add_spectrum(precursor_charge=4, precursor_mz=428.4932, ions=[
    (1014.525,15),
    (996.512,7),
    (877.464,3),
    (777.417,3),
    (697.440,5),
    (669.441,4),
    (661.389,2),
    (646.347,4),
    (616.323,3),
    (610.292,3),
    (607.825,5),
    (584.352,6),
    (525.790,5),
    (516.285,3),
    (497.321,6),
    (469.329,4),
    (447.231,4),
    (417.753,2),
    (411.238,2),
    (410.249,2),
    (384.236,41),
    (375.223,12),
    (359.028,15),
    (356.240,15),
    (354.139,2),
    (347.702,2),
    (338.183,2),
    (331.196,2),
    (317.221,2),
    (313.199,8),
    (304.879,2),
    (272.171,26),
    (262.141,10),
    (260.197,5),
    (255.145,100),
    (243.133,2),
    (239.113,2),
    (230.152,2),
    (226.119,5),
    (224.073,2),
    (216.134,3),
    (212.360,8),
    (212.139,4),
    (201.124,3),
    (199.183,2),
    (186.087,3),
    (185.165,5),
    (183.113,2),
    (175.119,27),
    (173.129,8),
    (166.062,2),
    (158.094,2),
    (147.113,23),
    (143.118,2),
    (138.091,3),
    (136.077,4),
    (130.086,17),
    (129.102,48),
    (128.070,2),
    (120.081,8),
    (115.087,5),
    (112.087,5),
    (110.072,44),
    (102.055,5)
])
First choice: RVGAISIHTDASKLDK
ID confidence: 0.99
Modified residues: none; Chemical formula: C73H127N23O24; Mass error: +0.7 ppm; Explained intensity: 50%; Cleavages seen: 10 of 15; Residues the ladder does not order: R1-G3, T9-D10, A11-K13
Matched peaks: 110.072 (imm H), 112.087 (imm R-NH3), 129.102 (y1-H2O), 130.086 (y1-NH3), 147.113 (y1), 262.141 (y2), 313.199 (b3), 331.196 (y6++), 338.183 (internal SIH), 354.139 (internal HTD), 356.240 (a4), 375.223 (y3), 384.236 (b4), 417.753 (b8++), 497.321 (b5), 525.790 (b10++), 584.352 (b6), 607.825 (y11++), 661.389 (y6), 669.441 (a7), 697.440 (b7), 877.464 (y8), 996.512 (y9-H2O), 1014.525 (y9)

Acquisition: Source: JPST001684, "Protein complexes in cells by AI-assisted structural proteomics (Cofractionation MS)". Sample species: Bacillus subtilis subsp. subtilis str. 168. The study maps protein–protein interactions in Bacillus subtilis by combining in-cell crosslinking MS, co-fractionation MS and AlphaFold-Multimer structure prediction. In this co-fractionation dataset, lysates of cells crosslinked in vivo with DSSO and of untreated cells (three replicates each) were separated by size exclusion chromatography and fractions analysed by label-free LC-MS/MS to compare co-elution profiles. Experimental condition: strain: 168. The protease used was trypsin. The instrument was Q Exactive.